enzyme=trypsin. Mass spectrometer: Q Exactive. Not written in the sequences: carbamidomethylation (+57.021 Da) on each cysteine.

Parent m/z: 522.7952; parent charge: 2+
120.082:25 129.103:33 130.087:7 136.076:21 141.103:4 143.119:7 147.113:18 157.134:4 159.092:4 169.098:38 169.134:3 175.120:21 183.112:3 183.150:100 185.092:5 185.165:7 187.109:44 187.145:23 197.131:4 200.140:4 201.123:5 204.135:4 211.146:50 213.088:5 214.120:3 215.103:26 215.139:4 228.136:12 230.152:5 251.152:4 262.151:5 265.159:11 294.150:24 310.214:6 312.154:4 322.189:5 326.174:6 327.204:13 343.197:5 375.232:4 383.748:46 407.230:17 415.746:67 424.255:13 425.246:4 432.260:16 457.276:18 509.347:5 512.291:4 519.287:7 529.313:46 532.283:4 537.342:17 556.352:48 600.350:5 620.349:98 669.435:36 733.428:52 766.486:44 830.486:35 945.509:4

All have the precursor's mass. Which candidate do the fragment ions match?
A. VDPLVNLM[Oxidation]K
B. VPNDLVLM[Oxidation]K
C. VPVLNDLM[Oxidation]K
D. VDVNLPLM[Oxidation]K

Answer: A
b and y ions matched: 11 for A, 5 for B, 5 for C and 7 for D.

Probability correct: 0.99
Annotated peaks:
y1-H2O+ 129.103
y1-NH3+ 130.087
y1+ 147.113
a2+ 187.109
b2+ 215.103
y2-CH4SO+ 230.152
y2+ 294.150
PLV internal 310.214
b3+ 312.154
DPL internal 326.174
LVN internal 327.204
y7-CH4SO++ 383.748
y3+ 407.230
y7++ 415.746
PLVN internal 424.255
b4+ 425.246
y4-CH4SO+ 457.276
PLVNL internal 537.342
y5+ 620.349
y6-CH4SO+ 669.435
y6+ 733.428
y7-CH4SO+ 766.486
y7+ 830.486
y8+ 945.509